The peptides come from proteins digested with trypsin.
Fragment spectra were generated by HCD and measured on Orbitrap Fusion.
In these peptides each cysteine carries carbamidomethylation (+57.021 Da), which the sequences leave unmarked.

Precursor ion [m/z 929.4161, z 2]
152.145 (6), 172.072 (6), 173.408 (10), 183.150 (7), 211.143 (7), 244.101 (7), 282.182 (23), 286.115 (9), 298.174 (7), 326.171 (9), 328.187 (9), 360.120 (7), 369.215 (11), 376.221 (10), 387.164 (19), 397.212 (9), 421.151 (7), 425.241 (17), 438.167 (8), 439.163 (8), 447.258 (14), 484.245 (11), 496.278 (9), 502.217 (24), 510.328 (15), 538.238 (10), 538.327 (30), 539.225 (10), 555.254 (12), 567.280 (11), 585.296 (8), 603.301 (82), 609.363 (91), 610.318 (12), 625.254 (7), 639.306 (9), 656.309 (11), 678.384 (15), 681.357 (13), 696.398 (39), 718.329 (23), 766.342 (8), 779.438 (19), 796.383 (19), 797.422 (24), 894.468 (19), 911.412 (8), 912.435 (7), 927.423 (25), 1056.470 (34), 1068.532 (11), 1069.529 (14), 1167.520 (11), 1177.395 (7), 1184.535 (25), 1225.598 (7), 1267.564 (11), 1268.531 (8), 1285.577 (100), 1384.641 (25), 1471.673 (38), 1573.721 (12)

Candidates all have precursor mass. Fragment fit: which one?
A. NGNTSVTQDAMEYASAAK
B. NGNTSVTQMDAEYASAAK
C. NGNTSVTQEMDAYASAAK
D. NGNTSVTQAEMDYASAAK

NGNTSVTQEMDAYASAAK, option C. The b and y ions that match come to 11 for A, 11 for B, 14 for C and 11 for D.

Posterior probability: 99%
Fragment annotation: 376.221 [y4], 447.258 [y5], 610.318 [y6], 681.357 [y7], 796.383 [y8], 927.423 [y9], 1056.470 [y10], 1184.535 [y11], 1285.577 [y12], 1384.641 [y13], 1471.673 [y14], 172.072 [b2], 286.115 [b3], 387.164 [b4], 1267.564 [y12-H2O], 1268.531 [y12-NH3], 555.254 [b6-H2O], 656.309 [b7-H2O]